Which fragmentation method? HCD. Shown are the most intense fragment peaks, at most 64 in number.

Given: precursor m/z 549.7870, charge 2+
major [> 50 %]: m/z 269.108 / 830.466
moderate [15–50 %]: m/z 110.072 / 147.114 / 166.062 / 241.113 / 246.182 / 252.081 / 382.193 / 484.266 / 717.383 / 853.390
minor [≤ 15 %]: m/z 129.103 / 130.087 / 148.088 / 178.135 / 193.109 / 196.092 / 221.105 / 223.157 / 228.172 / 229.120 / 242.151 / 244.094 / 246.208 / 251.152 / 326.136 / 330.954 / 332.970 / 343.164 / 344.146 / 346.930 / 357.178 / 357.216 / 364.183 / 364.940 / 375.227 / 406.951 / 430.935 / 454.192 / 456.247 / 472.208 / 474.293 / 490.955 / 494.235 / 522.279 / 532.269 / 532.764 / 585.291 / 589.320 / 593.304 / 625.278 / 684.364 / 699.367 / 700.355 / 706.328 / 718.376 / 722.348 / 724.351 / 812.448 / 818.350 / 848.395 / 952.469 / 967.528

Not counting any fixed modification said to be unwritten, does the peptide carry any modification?
Nope.

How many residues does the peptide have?
It contains 9 residues.

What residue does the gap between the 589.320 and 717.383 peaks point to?
The gap equals 128.063 and corresponds to glutamine (Q), which has a residue mass of 128.059.

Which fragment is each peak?
147.114 = y1 +K, 246.182 = y2 +V, 375.227 = y3 +E, 474.293 = y4 +V, 589.320 = y5 +D, 717.383 = y6 +Q, 830.466 = y7 +L, 967.528 = y8 +H, 484.266 = y8(2+), 269.108 = b2 +MH, 382.193 = b3 +L, 625.278 = b5 +QD, 724.351 = b6 +V, 853.390 = b7 +E, 952.469 = b8 +V, 129.103 = y1-18, 130.087 = y1-17, 228.172 = y2-18, 357.216 = y3-18, 699.367 = y6-18, 700.355 = y6-17, 812.448 = y7-18, 364.183 = b3-18, 706.328 = b6-18, 241.113 = a2, 223.157 = internal HL-28, 229.120 = internal VE, 242.151 = internal LQ, 244.094 = internal QD, 251.152 = internal HL, 326.136 = internal DVE-18, 343.164 = internal QDV, 344.146 = internal DVE, 357.178 = internal LQD, 456.247 = internal LQDV, 472.208 = internal QDVE, 494.235 = internal HLQD, 110.072 = immonium H

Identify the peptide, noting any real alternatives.
- MHLQDVEVK, 0.99